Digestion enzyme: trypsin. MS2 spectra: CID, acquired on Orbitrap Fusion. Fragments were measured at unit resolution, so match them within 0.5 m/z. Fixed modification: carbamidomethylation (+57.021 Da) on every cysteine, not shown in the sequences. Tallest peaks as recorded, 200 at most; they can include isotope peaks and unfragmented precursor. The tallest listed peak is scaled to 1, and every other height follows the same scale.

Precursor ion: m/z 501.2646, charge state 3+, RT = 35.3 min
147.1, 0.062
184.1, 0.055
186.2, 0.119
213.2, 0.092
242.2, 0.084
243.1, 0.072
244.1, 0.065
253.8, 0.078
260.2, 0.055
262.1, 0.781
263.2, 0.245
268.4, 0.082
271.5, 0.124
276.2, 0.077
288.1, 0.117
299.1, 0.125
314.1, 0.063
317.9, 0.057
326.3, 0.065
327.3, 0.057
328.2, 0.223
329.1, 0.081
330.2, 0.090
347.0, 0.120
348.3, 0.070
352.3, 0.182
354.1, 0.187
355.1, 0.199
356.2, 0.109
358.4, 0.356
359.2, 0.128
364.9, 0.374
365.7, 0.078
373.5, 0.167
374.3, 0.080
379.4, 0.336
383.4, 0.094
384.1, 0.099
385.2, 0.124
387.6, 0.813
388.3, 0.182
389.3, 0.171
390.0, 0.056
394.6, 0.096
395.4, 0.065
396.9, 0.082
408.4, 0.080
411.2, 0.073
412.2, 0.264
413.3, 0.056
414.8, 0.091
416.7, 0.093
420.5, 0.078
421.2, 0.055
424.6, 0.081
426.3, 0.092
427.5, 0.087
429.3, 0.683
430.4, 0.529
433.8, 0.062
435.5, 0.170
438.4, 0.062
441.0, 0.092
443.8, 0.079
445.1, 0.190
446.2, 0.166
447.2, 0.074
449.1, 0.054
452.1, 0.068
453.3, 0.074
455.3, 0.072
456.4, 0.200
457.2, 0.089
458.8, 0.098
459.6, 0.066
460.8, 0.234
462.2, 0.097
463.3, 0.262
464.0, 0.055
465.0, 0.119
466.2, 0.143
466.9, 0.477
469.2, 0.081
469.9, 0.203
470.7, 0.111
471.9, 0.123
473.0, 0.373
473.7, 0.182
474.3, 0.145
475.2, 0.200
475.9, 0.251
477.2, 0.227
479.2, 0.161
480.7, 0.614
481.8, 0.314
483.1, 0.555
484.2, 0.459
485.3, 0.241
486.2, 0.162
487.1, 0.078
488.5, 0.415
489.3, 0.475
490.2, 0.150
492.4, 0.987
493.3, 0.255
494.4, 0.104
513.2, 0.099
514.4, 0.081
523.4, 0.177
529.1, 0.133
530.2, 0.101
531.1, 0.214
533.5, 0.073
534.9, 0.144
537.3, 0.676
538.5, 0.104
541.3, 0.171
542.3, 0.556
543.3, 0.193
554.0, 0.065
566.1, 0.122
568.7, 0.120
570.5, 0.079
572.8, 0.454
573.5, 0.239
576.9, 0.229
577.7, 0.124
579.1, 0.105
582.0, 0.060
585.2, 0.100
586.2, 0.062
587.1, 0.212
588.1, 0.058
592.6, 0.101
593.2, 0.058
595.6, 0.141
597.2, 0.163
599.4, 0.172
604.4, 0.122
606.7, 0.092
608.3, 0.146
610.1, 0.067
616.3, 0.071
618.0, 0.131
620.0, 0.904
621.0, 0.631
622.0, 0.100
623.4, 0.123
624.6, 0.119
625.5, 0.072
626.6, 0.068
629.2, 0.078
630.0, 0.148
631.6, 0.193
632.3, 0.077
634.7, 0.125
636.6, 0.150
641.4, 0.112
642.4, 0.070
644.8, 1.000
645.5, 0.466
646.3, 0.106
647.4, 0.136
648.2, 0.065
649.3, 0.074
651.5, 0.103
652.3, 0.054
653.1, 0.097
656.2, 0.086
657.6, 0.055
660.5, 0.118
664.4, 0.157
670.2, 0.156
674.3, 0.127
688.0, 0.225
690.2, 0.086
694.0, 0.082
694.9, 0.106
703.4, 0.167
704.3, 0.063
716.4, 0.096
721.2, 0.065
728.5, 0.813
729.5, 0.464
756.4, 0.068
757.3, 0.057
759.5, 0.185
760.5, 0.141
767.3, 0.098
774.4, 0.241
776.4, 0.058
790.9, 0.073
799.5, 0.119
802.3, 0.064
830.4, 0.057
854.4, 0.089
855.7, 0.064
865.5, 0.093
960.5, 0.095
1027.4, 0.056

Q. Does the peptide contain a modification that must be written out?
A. Yes. Modification(s): oxidation on M5.

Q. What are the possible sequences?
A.
1. RAQAM(ox)EAWLANPK [0.99]

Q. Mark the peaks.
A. 147.1 y1; 352.3 b6++; 358.4 y3; 364.9 y6++; 387.6 b7++; 429.3 y4; 465.0 y8++; 480.7 b8++; 537.3 b9++; 542.3 y5; 543.3 y5 M+1; 572.8 b10++; 630.0 b11++; 703.4 b6; 704.3 b6 M+1; 728.5 y6; 729.5 y6 M+1; 774.4 b7; 799.5 y7; 960.5 b8